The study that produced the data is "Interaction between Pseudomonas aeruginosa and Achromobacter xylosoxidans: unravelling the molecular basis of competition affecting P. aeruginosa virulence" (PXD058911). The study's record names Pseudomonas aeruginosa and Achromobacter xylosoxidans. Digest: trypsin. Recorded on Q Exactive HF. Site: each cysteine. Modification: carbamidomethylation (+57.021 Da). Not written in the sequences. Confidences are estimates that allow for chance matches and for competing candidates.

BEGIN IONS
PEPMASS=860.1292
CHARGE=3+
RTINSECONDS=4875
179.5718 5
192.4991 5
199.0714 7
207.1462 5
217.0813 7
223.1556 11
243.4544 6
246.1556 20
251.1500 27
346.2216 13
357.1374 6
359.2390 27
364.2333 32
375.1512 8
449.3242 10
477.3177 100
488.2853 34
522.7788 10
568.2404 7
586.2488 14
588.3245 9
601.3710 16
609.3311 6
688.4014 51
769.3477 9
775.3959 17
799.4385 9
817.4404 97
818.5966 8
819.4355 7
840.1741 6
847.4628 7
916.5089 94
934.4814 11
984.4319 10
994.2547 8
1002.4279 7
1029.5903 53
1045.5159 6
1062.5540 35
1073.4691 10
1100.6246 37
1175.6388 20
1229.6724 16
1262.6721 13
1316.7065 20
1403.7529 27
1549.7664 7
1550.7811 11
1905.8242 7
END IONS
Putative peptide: HILIPTDGSQLSSEALVESLELAR - confident
Mods: none
Theoretical neutral mass: 2577.3650 Da
Mass error: +0.3 ppm
Share of listed intensity explained: 82%
Bonds covered: 17 of 23
Protein match: Universal stress protein (O9570_28565, A0A9P1RMJ6)
Protein positions: 4-27
Protein's organism: Alcaligenes xylosoxydans
Stretches of unproven order: H1-I2, P5-G8, S9-Q10, A23-R24
Peak annotations:
int TD-H2O: 199.0714
int TD: 217.0813
a(2): 223.1556
y(2): 246.1556
b(2): 251.1500
b(3)-H2O: 346.2216
y(3): 359.2390
b(3): 364.2333
int SSEA: 375.1512
a(4): 449.3242
b(4): 477.3177
y(4): 488.2853
b(10)-H2O 2+: 522.7788
int PTDGSQ: 586.2488
b(11) 2+: 588.3245
y(5): 601.3710
y(6): 688.4014
b(15) 2+: 775.3959
y(7)-H2O: 799.4385
y(7): 817.4404
b(8): 847.4628
y(8): 916.5089
y(9): 1029.5903
b(10): 1062.5540
y(10): 1100.6246
b(11): 1175.6388
y(11): 1229.6724
b(12): 1262.6721
y(12): 1316.7065